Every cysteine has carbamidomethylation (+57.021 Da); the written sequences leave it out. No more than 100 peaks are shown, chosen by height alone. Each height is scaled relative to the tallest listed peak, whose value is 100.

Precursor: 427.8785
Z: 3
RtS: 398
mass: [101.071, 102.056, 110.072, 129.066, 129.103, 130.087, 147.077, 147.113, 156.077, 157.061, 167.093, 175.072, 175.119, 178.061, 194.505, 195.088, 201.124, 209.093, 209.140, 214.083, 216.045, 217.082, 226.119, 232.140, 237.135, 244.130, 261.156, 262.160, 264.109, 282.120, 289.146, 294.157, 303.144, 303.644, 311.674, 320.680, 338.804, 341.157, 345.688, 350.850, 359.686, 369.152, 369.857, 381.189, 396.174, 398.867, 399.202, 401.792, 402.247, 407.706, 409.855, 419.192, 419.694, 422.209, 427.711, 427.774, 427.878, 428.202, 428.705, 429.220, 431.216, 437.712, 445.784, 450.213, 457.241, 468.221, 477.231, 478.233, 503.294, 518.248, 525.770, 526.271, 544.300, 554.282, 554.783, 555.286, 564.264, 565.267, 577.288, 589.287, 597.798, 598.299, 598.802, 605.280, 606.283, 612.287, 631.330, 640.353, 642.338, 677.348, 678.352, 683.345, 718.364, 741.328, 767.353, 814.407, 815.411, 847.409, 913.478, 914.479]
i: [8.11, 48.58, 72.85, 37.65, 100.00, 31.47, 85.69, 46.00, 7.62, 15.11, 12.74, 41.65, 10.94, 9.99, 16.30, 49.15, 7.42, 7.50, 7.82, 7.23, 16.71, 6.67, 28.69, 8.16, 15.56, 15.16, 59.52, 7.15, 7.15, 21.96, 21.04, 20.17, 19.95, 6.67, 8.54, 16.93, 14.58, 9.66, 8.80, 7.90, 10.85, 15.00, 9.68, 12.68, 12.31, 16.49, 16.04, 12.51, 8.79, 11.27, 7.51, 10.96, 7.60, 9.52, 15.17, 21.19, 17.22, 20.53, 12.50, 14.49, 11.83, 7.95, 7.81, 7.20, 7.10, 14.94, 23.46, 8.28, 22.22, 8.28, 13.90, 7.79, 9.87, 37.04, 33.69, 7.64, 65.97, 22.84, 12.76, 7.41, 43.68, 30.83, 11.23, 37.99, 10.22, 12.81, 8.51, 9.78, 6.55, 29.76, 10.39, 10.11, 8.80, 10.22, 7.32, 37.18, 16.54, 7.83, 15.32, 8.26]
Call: SSGHVHLSSENK
Match probability: 0.99
Modifications: none; Molecular formula: C52H84N18O20; Monoisotopic mass: 1280.6109 Da; Precursor error: +2.1 ppm; Explained intensity: 74%; Bond coverage: 10 of 11; Taxon: Homo sapiens; Residues the ladder does not order: S9-E10
Fragment matches: y1+ +K 147.113, y2+ +N 261.156, y4+ +SE 477.231, y5+ +S 564.264, y6+ +L 677.348, y7+ +H 814.407, y7++ 407.706, y8+ +V 913.478, y8++ 457.241, y9++ +H 525.770, y9+++ 350.850, y10++ +G 554.282, y10+++ 369.857, y11++ +S 597.798, y11+++ 398.867, b2+ +SS 175.072, b4+ +GH 369.152, b5+ +V 468.221, b6+ +H 605.280, b6++ 303.144, b7+ +L 718.364, b7++ 359.686, y1-H2O+ 129.103, y1-NH3+ 130.087, y2-NH3+ 244.130, y11-NH3++ 589.287, b2-H2O+ 157.061, b3-H2O+ 214.083, b5-H2O+ 450.213, b9-H2O++ 437.712, a2+ 147.077, a4+ 341.157, a6+ 577.288, prec+++ 427.878, int GH-CO 167.093, int GH 195.088, int LS 201.124, int HV-CO 209.140, int SE 217.082, int HV 237.135, int SGH-H2O 264.109, int SGH 282.120, int GHV 294.157, int SGHV 381.189, int GHVH 431.216, imm(E) 102.056, imm(H) 110.072, y2+ 13C 262.160, b6++ 13C 303.644, y11+++ 13C 399.202, y4+ 13C 478.233, y9++ 13C 526.271, y10++ 13C 554.783, y10++ 13C2 555.286, y5+ 13C 565.267, y11++ 13C 598.299, y11++ 13C2 598.802, b6+ 13C 606.283, y6+ 13C 678.352, y7+ 13C 815.411, y8+ 13C 914.479

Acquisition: The sample under study is from Homo sapiens. The sample: material: blood plasma. Note that fragmentation was by HCD.